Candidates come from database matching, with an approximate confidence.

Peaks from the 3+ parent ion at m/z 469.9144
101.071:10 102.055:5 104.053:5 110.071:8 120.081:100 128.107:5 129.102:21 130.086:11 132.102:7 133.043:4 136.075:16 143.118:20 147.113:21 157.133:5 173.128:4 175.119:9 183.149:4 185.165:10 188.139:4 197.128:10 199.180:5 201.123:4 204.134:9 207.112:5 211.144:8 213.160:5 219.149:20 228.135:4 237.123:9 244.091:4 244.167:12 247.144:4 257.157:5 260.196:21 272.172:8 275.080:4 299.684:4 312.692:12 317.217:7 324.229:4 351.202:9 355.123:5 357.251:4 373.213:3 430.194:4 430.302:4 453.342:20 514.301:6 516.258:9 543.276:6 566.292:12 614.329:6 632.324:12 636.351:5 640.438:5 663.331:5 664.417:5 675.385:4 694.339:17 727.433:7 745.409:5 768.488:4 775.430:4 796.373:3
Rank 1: KLNC[+57.0215]FLEQDLK (prob. 0.99)
Theoretical neutral mass: 1406.7228 Da
Matched intensity: 38%
Taxon: Homo sapiens
Measured neutral mass: 1406.721 Da
Stretches of unproven order: K1-C4, E7-D9
Fragment ions: 101.071 -> imm. Q; 102.055 -> imm. E; 120.081 -> imm. F; 129.102 -> y1-H2O; 130.086 -> y1-NH3; 133.043 -> imm. C(cam); 147.113 -> y1; 260.196 -> y2; 516.258 -> b4; 632.324 -> y5; 663.331 -> b5; 745.409 -> y6

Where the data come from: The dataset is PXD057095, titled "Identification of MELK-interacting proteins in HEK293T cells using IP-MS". Organism of origin: Homo sapiens. Conditions of this sample: strain: HEK293T; material: cell lysate; extract: anti-FLAG immunoprecipitate, 3×FLAG peptide eluate; time: 48 h after transfection. The protease used was trypsin. Mass spectrometer Q Exactive HF, fragmentation HCD.